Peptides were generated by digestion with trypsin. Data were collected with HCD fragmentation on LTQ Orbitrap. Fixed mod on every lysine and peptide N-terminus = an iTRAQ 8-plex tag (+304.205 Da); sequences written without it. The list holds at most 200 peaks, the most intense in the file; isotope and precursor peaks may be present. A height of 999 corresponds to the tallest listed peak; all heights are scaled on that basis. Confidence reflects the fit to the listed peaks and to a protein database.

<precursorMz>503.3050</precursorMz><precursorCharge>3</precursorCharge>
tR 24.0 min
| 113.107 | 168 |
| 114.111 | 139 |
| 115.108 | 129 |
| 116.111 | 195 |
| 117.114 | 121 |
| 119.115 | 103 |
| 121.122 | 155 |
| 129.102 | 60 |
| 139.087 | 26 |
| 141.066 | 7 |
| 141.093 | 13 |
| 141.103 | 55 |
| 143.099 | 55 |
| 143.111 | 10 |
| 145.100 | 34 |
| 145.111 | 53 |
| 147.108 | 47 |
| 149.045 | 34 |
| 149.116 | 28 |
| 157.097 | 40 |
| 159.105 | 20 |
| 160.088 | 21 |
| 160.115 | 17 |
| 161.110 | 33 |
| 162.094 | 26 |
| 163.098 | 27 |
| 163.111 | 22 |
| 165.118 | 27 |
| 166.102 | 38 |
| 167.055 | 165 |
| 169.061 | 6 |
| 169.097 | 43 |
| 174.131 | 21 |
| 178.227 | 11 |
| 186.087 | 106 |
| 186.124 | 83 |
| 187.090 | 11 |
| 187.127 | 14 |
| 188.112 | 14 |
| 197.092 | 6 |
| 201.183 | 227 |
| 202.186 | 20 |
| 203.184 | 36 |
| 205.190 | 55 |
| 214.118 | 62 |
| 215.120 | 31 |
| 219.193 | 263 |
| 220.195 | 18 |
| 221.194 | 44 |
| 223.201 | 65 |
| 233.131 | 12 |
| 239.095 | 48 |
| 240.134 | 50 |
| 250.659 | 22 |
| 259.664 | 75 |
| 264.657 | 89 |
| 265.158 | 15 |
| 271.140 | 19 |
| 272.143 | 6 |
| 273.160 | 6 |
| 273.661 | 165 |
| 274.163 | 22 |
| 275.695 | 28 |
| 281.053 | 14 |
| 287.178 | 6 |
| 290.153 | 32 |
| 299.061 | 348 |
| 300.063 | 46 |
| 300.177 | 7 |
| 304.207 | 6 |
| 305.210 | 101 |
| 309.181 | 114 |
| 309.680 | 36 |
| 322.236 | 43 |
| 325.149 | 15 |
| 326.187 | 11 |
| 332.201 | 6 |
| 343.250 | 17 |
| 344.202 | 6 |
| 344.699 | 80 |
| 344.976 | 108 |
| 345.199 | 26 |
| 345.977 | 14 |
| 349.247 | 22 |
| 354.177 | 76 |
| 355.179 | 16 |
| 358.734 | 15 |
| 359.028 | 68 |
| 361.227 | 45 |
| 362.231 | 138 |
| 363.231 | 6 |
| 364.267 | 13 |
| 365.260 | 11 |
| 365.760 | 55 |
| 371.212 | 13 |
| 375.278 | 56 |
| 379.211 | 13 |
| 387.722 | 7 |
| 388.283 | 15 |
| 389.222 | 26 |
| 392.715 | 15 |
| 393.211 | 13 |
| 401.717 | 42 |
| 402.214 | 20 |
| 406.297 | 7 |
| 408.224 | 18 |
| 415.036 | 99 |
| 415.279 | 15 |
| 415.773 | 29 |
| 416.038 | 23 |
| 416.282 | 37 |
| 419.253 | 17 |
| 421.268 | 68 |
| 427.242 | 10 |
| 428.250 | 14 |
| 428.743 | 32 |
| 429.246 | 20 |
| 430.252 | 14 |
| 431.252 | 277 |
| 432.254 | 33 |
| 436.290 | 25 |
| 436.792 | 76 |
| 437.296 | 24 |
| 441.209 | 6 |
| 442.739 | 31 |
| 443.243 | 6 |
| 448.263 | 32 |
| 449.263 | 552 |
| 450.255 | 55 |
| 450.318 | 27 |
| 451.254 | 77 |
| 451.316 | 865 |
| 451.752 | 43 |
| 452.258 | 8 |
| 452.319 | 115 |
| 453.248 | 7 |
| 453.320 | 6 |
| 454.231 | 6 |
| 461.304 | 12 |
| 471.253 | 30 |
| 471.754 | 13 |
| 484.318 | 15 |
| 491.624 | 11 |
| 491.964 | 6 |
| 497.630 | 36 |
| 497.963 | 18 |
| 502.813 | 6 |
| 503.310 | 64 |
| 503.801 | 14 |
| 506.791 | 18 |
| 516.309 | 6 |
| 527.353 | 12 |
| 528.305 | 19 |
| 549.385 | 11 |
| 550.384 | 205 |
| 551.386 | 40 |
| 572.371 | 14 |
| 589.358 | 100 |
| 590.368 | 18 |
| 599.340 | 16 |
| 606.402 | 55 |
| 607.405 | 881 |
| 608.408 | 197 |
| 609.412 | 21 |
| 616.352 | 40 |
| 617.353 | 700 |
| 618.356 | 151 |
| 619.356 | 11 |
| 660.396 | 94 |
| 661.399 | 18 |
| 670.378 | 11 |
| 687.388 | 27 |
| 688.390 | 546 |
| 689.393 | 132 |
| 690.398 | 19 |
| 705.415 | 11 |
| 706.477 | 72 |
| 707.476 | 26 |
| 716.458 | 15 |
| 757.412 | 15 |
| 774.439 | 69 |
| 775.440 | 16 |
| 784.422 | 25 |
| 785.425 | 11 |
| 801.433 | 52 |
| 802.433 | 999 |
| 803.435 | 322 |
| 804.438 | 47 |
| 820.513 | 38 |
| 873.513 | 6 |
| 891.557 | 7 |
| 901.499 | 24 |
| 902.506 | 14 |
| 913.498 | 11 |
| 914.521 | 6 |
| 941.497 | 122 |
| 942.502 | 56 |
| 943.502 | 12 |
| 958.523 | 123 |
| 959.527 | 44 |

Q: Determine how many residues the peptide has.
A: Length: 10 residues.

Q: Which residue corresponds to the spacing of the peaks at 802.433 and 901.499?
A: Between the peaks lies a gap of 99.066, matching valine (V), for which the residue mass is 99.068.

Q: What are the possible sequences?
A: GSPAANVGVK
ID confidence: 99%

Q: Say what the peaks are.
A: 802.433 (b6) | 607.405 (y3) | 451.316 (y1) | 617.353 (b4) | 449.263 (b2) | 688.390 (b5) | 803.435 (b6 iso1) | 431.252 (b2-H2O) | 550.384 (y2) | 608.408 (y3 iso1) | 116.111 (tag reporter) | 113.107 (tag reporter) | 121.122 (tag reporter) | 618.356 (b4 iso1) | 114.111 (tag reporter) | 362.231 (b1) | 689.393 (b5 iso1) | 115.108 (tag reporter) | 958.523 (b8) | 941.497 (b8-NH3) | 117.114 (tag reporter) | 452.319 (y1 iso1) | 186.087 (int(AN)) | 119.115 (tag reporter) | 305.210 (intact tag) | 589.358 (a4) | 660.396 (a5) | 186.124 (int(NV-CO)) | 354.177 (int(PAAN)) | 706.477 (y4) | 774.439 (a6) | 421.268 (a2) | 214.118 (int(NV)) | 129.102 (int(VG-CO)) | 942.502 (b8-NH3 iso1) | 141.103 (int(PA-CO)) | 240.134 (int(PAA)) | 804.438 (b6 iso2) | 959.527 (b8 iso1) | 169.097 (int(PA)) | 157.097 (int(VG)) | 551.386 (y2 iso1) | 820.513 (y5) | 497.630 (p-NH3+++) | 432.254 (b2-H2O iso1) | 275.695 (y2++) | 707.476 (y4 iso1) | 784.422 (b6-H2O) | 901.499 (b7) | 609.412 (y3 iso2) | 528.305 (b3-H2O) | 690.398 (b5 iso2) | 271.140 (int(NVG)) | 497.963 (p-NH3+++ iso1) | 661.399 (a5 iso1) | 775.440 (a6 iso1) | 599.340 (b4-H2O) | 355.179 (int(PAAN) iso1) | 187.127 (int(NV-CO) iso1) | 902.506 (b7 iso1) | 943.502 (b8-NH3 iso2) | 619.356 (b4 iso2) | 785.425 (b6-H2O iso1) | 187.090 (int(AN) iso1) | 670.378 (b5-H2O) | 891.557 (y6) | 363.231 (b1 iso1) | 453.320 (y1 iso2) | 272.143 (int(NVG) iso1) | 304.207 (y3++)

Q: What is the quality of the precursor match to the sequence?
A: From the calculated m/z, 503.3066, an error of -3.2 ppm follows.

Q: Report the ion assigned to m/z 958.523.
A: Ion: b8. m/z: 958.523. Corresponds to the first 8 residues (GSPAANVG), charge 1+.

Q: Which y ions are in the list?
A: y1, y2, y3, y4, y5 and y6.